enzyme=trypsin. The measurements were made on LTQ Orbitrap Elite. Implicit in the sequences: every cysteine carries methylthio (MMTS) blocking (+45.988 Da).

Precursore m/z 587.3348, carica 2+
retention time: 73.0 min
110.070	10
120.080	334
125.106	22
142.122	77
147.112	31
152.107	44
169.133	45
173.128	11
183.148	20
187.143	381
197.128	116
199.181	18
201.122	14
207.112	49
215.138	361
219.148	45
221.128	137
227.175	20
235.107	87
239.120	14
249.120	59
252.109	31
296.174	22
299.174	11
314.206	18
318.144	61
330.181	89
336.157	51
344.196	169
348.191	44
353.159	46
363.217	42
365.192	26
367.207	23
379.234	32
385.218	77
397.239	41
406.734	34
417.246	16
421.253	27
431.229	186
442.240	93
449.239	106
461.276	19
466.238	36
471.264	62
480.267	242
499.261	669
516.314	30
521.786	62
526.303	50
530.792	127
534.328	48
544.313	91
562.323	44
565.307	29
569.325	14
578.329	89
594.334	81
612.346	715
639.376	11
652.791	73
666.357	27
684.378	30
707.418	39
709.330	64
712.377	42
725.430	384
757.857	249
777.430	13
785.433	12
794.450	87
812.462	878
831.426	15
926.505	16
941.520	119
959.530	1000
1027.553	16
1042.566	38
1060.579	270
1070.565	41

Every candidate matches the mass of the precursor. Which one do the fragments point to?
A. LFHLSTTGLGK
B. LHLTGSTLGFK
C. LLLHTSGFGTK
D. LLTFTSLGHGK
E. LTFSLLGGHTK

Answer E: LTFSLLGGHTK.

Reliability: confident, 99%
Matched peaks: 147.112 = y1, 385.218 = y3, 442.240 = y4, 499.261 = y5, 612.346 = y6, 725.430 = y7, 363.217 = y7++, 812.462 = y8, 406.734 = y8++, 959.530 = y9, 480.267 = y9++, 1060.579 = y10, 530.792 = y10++, 215.138 = b2, 449.239 = b4, 562.323 = b5, 926.505 = b9, 1027.553 = b10, 367.207 = y3-H2O, 594.334 = y6-H2O, 707.418 = y7-H2O, 794.450 = y8-H2O, 941.520 = y9-H2O, 471.264 = y9-H2O++, 1042.566 = y10-H2O, 521.786 = y10-H2O++, 197.128 = b2-H2O, 344.196 = b3-H2O, 431.229 = b4-H2O, 544.313 = b5-H2O, 187.143 = a2, 534.328 = a5, 578.329 = p-H2O++, 173.128 = int(SL-CO), 199.181 = int(LL-CO), 201.122 = int(SL), 207.112 = int(FS-CO), 227.175 = int(LL), 235.107 = int(FS), 252.109 = int(GGH), 314.206 = int(SLL), 318.144 = int(TFS-H2O), 330.181 = int(FSL-H2O), 336.157 = int(TFS), 348.191 = int(FSL), 353.159 = int(GGHT), 365.192 = int(LGGH), 461.276 = int(FSLL), 110.070 = immonium H, 120.080 = immonium F